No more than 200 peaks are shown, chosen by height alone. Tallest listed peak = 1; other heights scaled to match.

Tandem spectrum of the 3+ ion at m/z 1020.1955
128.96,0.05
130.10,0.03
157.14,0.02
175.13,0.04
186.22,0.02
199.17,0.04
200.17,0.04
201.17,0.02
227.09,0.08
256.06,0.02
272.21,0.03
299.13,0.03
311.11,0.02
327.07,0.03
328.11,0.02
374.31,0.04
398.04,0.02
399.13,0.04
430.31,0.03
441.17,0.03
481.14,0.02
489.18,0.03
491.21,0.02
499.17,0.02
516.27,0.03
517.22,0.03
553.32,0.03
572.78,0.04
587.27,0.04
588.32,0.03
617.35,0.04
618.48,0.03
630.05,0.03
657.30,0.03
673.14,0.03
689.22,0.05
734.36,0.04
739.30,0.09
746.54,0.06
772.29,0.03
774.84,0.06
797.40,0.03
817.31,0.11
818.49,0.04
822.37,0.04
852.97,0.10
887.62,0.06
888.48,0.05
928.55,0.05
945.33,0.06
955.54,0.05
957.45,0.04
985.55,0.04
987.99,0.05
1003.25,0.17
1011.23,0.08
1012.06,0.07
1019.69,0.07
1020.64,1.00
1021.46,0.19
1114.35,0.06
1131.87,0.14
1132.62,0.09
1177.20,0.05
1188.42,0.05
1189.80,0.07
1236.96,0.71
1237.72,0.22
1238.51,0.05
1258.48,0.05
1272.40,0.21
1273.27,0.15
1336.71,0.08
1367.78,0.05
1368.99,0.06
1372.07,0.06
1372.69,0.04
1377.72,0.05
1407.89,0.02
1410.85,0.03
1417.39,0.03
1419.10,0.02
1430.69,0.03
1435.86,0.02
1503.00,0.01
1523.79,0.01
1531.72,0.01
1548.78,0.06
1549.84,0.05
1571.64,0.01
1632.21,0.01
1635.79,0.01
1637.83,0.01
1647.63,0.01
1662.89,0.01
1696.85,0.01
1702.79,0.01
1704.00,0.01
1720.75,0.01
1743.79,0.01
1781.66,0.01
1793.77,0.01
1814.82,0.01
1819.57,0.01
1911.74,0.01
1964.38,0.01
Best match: TSQAQAPISAVTEAPEPVHTGGVYRPPAAR
Chance of being right: 0.90
Molecular formula: C133H212N40O43
Error: +0.5 ppm
Cleavages seen: 10 of 29
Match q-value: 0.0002
Neutral mass: 3057.565 Da
Fragment matches: y(1) at 175.13; y(11)++ at 572.78; y(14)++ at 739.30; y(16) at 1704.00; y(17)++ at 887.62; y(19)++ at 1003.25; y(22)++ at 1131.87; y(24)++ at 1236.96; y(25)++ at 1272.40; b(5) at 516.27; b(6) at 587.27; b(8) at 797.40; b(10) at 955.54; y(1)-H2O at 157.14; b(5)-NH3 at 499.17

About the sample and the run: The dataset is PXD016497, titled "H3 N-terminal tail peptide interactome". Sampled organism(s): Xenopus laevis. Experimental condition: material: egg extract; extract: biotinylated H3.3 N-terminal tail peptide pull-down, streptavidin beads. Cleavage enzyme: trypsin. Instrument = Orbitrap Fusion; fragmentation = HCD. Expect fragment mass errors of up to 0.5 m/z.